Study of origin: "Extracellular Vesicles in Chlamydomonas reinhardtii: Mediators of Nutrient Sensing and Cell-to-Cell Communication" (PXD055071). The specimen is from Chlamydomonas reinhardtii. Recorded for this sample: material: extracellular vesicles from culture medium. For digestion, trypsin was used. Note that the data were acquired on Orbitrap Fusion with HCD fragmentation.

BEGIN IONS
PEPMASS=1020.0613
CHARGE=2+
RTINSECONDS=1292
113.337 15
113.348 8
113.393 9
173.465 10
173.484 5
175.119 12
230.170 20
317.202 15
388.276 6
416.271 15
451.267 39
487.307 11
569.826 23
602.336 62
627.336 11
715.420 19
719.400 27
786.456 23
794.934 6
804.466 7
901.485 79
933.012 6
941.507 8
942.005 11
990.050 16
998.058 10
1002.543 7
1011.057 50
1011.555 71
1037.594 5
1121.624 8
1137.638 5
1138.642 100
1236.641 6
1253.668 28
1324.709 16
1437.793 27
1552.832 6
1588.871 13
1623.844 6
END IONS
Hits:
* (+229.16)-SVADLAN(+0.98)TNK(+229.16)DYLR - 99%
Explained intensity: 87% | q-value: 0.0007 | Order taken from the database: N9-D11, Y12-L13
Peaks accounted for:
  1138.642 y7
  901.485 b7
  1011.555 precursor-NH3++
  602.336 b4
  1011.057 precursor-H2O++
  451.267 y3
  1253.668 y8
  1437.793 y10
  719.400 y10++
  786.456 b6
  569.826 y7++
  230.170 whole tag
  715.420 b5
  1324.709 y9
  317.202 b1
  416.271 b2
  1588.871 b11
  175.119 y1
  627.336 y8++
  487.307 b3
  1121.624 y7-NH3
  388.276 a2
  794.934 b11++
  1236.641 y8-NH3
  1552.832 y11
  1623.844 y12
  933.012 b13++
  1037.594 y6